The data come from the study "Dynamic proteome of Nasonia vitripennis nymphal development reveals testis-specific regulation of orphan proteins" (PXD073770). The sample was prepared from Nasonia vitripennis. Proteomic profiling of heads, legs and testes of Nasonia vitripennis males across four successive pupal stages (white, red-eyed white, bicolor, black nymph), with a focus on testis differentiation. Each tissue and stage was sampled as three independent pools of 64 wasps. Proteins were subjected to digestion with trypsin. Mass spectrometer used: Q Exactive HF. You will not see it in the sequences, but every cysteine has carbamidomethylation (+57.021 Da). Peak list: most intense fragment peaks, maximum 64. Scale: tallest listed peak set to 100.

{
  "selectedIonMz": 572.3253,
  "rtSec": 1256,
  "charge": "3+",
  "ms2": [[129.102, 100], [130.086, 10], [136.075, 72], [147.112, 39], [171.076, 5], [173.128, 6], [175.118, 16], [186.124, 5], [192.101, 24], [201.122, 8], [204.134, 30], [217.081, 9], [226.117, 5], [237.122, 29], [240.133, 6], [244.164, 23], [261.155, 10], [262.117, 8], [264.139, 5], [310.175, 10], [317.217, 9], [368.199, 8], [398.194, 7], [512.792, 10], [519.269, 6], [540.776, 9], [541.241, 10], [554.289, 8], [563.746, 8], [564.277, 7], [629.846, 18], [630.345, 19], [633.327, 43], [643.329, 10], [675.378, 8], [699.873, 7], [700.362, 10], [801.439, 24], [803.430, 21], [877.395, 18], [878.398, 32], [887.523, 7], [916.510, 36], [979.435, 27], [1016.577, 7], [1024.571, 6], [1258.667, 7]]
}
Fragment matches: y1 at 147.11, y2 at 204.13, y3 at 317.22, y8 at 887.52, y9 at 1024.57, y9(2+) at 512.79, y11(2+) at 629.85, y14(2+) at 801.44, b2 at 201.12, b11(2+) at 643.33, b12(2+) at 699.87, y1-H2O at 129.10, y1-NH3 at 130.09, y2-H2O at 186.12, a2 at 173.13, y11(2+) isotope at 630.35
Likeliest peptide: LSQKPHHENTLLLGK, probability 0.99
Chemical formula: C76H127N23O22; Theoretical neutral mass: 1713.9526 Da; Precursor error: +0.9 ppm; Intensity explained: 39%; Cleavages seen: 9 of 14